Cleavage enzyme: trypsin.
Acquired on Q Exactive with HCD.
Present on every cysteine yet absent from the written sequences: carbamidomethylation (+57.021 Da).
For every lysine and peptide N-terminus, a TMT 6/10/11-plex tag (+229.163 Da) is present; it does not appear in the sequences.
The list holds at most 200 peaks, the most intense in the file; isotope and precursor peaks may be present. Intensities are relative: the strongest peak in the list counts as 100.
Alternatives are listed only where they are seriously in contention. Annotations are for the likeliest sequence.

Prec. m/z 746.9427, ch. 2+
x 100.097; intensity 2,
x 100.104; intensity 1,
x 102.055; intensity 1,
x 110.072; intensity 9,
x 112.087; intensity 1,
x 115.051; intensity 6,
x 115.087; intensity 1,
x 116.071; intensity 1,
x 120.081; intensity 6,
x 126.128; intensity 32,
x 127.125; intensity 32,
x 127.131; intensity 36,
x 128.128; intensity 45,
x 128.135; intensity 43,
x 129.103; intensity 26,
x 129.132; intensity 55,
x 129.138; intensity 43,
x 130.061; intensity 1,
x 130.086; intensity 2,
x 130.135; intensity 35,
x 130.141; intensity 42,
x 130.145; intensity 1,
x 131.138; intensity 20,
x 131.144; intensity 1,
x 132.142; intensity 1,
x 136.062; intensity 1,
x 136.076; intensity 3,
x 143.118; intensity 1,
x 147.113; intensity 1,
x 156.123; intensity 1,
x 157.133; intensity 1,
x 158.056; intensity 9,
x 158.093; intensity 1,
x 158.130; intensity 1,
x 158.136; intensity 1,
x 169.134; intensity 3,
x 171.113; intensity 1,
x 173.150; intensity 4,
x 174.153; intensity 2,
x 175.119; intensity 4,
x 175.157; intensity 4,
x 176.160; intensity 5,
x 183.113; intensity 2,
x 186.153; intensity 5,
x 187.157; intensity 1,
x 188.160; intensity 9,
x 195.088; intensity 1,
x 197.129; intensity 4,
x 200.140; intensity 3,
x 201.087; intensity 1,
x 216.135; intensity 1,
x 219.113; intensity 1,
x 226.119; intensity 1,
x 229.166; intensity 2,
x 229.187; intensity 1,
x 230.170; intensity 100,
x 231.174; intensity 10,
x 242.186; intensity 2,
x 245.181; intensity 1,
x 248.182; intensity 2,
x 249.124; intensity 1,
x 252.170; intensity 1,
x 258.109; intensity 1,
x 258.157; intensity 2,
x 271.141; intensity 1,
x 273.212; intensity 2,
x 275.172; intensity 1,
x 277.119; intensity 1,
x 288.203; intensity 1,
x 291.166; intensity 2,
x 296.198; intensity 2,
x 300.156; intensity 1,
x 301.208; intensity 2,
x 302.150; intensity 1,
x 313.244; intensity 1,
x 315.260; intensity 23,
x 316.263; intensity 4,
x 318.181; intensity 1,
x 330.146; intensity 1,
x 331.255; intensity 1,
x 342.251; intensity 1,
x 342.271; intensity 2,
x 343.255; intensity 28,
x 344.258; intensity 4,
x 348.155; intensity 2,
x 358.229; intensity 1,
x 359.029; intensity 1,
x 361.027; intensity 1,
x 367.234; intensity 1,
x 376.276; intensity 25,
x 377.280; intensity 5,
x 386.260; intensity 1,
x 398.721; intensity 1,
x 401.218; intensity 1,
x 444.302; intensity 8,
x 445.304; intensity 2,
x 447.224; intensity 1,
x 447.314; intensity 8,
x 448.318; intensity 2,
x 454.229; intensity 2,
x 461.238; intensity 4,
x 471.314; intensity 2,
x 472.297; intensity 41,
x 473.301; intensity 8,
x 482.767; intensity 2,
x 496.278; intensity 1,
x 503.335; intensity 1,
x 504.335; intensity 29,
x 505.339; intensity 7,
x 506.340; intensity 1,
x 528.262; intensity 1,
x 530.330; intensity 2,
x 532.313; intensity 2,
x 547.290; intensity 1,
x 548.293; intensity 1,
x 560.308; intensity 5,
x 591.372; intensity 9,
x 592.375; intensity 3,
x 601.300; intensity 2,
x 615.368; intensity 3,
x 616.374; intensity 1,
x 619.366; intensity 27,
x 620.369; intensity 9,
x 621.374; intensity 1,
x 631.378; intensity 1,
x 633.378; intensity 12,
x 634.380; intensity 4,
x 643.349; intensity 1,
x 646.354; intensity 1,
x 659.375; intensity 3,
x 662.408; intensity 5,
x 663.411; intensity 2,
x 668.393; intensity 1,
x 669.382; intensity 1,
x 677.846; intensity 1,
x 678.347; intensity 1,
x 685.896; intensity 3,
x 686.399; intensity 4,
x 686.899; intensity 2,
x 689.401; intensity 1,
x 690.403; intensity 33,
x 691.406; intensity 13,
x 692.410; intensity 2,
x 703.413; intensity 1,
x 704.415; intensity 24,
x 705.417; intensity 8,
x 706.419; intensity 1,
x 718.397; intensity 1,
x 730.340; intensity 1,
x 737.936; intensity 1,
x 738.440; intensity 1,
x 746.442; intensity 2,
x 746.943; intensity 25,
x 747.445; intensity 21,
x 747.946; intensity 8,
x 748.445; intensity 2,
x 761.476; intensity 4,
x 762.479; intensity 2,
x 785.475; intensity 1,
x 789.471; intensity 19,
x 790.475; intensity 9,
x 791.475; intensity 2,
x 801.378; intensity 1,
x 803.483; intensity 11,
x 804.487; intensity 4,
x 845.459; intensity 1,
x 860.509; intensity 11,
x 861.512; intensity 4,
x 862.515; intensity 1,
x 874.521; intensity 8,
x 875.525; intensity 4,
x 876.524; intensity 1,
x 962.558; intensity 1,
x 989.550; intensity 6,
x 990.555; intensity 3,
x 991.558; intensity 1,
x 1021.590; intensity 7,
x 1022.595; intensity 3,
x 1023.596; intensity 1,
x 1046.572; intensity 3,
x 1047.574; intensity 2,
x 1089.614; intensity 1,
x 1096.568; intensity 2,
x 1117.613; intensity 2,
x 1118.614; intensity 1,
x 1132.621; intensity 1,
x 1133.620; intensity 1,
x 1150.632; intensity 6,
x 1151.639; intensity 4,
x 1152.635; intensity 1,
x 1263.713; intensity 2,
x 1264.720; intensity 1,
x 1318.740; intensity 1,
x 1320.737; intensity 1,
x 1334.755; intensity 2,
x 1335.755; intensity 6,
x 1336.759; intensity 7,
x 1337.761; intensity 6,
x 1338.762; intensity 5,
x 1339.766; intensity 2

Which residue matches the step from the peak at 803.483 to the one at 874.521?
The interval measures 71.038 and matches alanine (A), residue mass 71.037.

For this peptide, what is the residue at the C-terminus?
Lysine, symbol K.

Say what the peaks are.
376.276 [y1] | 447.314 [y2] | 504.335 [y3] | 633.378 [y4] | 704.415 [y5] | 803.483 [y6] | 874.521 [y7] | 1021.590 [y8] | 1150.632 [y9] | 343.255 [b1] | 472.297 [b2] | 619.366 [b3] | 690.403 [b4] | 789.471 [b5] | 860.509 [b6] | 989.550 [b7] | 1046.572 [b8] | 1117.613 [b9] | 615.368 [y4-H2O] | 686.399 [y5-H2O] | 785.475 [y6-H2O] | 1132.621 [y9-H2O] | 315.260 [a1] | 444.302 [a2] | 591.372 [a3] | 662.408 [a4] | 761.476 [a5] | 1089.614 [a9] | 737.936 [prec-H2O++] | 746.943 [prec++] | 143.118 [AV-CO internal] | 171.113 [AV internal] | 201.087 [AE internal] | 219.113 [FA internal] | 249.124 [EF-CO internal] | 258.109 [AEG internal] | 277.119 [EF internal] | 300.156 [VAE internal] | 318.181 [FAV internal] | 330.146 [EFA-H2O internal] | 348.155 [EFA internal] | 447.224 [EFAV internal] | 102.055 [imm. E] | 120.081 [imm. F] | 230.170 [cleaved tag] | 126.128 [reporter] | 127.125 [reporter] | 127.131 [reporter] | 128.128 [reporter] | 128.135 [reporter] | 129.132 [reporter] | 129.138 [reporter] | 130.135 [reporter] | 130.141 [reporter] | 130.145 [reporter] | 131.138 [reporter] | 131.144 [reporter] | 132.142 [reporter iso1] | 231.174 [cleaved tag iso1] | 316.263 [a1 iso1] | 344.258 [b1 iso1] | 377.280 [y1 iso1] | 445.304 [a2 iso1] | 448.318 [y2 iso1] | 473.301 [b2 iso1] | 505.339 [y3 iso1] | 506.340 [y3 iso2] | 592.375 [a3 iso1] | 616.374 [y4-H2O iso1] | 620.369 [b3 iso1] | 621.374 [b3 iso2] | 634.380 [y4 iso1] | 663.411 [a4 iso1] | 691.406 [b4 iso1] | 692.410 [b4 iso2] | 705.417 [y5 iso1] | 706.419 [y5 iso2] | 738.440 [prec-H2O++ iso1] | 747.445 [prec++ iso1] | 747.946 [prec++ iso2] | 748.445 [prec++ iso3] | 762.479 [a5 iso1] | 790.475 [b5 iso1] | 791.475 [b5 iso2] | 804.487 [y6 iso1] | 861.512 [b6 iso1] | 862.515 [b6 iso2] | 875.525 [y7 iso1] | 876.524 [y7 iso2] | 990.555 [b7 iso1] | 991.558 [b7 iso2] | 1022.595 [y8 iso1] | 1023.596 [y8 iso2] | 1047.574 [b8 iso1] | 1118.614 [b9 iso1] | 1133.620 [y9-H2O iso1] | 1151.639 [y9 iso1] | 1152.635 [y9 iso2]

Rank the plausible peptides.
* IEFAVAEGAK (secure)